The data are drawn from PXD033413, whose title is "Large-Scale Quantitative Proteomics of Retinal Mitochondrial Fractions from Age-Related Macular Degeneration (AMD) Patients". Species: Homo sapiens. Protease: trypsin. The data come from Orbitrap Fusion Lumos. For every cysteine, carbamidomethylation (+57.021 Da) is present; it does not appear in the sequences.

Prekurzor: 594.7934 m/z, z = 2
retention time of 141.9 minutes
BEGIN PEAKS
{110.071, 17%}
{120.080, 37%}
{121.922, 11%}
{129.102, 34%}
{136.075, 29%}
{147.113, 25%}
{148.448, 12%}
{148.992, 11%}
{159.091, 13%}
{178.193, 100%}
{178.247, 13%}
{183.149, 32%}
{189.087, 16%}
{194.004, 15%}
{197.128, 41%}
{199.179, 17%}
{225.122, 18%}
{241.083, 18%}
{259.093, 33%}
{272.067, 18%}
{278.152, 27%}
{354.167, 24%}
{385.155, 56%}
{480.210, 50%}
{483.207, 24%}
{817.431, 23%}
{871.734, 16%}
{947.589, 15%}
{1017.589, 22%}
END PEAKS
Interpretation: (pyro)-QLEELLSDMK
Estimated confidence: firm, 99%
Alternative assignments: n/a
Mods: cyclisation to pyroglutamate on the N-terminus
Mass error: -1.8 ppm
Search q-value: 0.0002
Precursor neutral mass: 1187.572 Da
Ions assigned: 129.102: y1-H2O; 147.113: y1; 197.128: a2; 225.122: b2; 278.152: y2; 354.167: b3; 480.210: y4; 483.207: b4